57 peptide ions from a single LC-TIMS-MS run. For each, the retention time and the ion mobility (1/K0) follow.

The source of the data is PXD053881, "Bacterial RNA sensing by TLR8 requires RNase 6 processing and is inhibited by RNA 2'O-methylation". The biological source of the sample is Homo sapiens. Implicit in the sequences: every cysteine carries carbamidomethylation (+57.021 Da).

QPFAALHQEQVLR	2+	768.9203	43.9	1.067
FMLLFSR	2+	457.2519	74.7	0.820
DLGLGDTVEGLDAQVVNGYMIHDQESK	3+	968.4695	84.8	1.016
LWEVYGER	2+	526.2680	46.2	0.861
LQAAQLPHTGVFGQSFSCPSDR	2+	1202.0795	63.9	1.272
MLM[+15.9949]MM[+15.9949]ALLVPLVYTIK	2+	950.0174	92.2	1.147
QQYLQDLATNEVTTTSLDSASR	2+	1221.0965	69.6	1.283
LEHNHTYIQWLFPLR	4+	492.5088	78.4	0.809
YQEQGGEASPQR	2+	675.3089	6.9	0.928
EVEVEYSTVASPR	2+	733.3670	38.4	1.053
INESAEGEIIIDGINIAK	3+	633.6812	92.4	0.883
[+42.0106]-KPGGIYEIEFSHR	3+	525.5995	34.8	0.835
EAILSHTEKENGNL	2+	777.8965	23.6	1.035
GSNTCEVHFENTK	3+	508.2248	12.2	0.819
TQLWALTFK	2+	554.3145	75.4	0.883
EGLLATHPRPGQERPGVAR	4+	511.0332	17.9	0.846
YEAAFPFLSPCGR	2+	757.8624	77.4	0.986
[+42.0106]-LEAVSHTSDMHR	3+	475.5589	16.6	0.758
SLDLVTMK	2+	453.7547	46.3	0.794
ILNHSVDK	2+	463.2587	6.6	0.814
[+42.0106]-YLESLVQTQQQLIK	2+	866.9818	86.0	1.145
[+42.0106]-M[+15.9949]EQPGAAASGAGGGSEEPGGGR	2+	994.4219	21.8	1.084
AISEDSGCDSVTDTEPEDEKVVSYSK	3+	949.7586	41.7	0.921
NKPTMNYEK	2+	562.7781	6.7	0.881
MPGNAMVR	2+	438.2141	15.6	0.774
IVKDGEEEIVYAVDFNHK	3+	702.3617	57.9	0.972
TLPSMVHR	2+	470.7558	16.2	0.834
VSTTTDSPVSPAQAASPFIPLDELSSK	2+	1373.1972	83.5	1.360
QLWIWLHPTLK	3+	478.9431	78.0	0.786
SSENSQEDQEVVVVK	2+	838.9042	24.3	1.082
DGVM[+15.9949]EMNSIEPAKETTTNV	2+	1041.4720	51.1	1.180
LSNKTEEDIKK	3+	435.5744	4.4	0.725
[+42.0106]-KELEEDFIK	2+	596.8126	47.2	0.906
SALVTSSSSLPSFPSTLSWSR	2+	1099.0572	83.1	1.258
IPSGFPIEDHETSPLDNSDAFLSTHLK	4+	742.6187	76.6	0.943
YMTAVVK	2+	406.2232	17.1	0.762
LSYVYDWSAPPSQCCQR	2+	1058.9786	63.2	1.172
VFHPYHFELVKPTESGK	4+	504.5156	47.8	0.778
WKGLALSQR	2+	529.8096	35.2	0.871
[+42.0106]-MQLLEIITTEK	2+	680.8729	90.7	0.955
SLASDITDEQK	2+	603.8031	30.5	0.901
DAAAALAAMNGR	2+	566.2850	44.3	0.922
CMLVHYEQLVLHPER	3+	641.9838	64.6	0.894
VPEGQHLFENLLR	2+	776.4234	67.9	1.022
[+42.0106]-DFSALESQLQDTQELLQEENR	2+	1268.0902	91.8	1.283
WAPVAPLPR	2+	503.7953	52.8	0.835
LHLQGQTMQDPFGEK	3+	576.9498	48.5	0.801
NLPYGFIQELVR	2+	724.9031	86.6	1.002
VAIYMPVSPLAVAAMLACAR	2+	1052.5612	95.2	1.234
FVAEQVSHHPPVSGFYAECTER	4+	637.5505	46.5	0.932
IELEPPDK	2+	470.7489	29.8	0.807
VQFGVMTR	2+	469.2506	36.3	0.812
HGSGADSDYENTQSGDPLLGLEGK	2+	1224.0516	55.0	1.245
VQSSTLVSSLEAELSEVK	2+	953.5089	87.5	1.167
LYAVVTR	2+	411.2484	23.3	0.779
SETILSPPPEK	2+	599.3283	31.3	0.915
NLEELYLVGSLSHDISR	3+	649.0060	80.9	0.938